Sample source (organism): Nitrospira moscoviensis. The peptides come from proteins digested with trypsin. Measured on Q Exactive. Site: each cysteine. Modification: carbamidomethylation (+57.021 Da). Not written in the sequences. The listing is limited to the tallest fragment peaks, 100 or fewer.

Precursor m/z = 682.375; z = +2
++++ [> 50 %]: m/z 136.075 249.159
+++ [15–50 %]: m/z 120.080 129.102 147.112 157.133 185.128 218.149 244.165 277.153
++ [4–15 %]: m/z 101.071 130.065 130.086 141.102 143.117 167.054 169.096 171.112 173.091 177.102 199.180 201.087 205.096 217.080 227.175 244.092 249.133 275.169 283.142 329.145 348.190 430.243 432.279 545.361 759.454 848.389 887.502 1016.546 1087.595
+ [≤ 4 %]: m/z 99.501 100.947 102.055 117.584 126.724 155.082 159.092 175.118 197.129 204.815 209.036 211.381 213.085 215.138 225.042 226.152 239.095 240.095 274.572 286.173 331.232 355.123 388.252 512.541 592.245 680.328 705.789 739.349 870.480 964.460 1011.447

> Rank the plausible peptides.
#1 YLAEQDVLTLAK 99%

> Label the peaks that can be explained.
101.071 immonium Q
102.055 immonium E
129.102 y1-H2O
130.086 y1-NH3
136.075 immonium Y
147.112 y1
157.133 int LA-CO
173.091 int AE-CO
185.128 int LA
197.129 int LT-H2O
201.087 int AE
215.138 int LT
218.149 y2
244.092 int QD
249.159 a2
277.153 b2
286.173 int TLA
329.145 int AEQ
331.232 y3
348.190 b3
432.279 y4
545.361 y5
759.454 y7
870.480 y8-NH3
1016.546 y9
1087.595 y10

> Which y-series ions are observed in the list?
y1, y2, y3, y4, y5, y7, y9 and y10.

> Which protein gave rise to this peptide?
Putative dihydroflavonol-4-reductase (dfrA, A0A0K2G7R6), residues 146 to 157.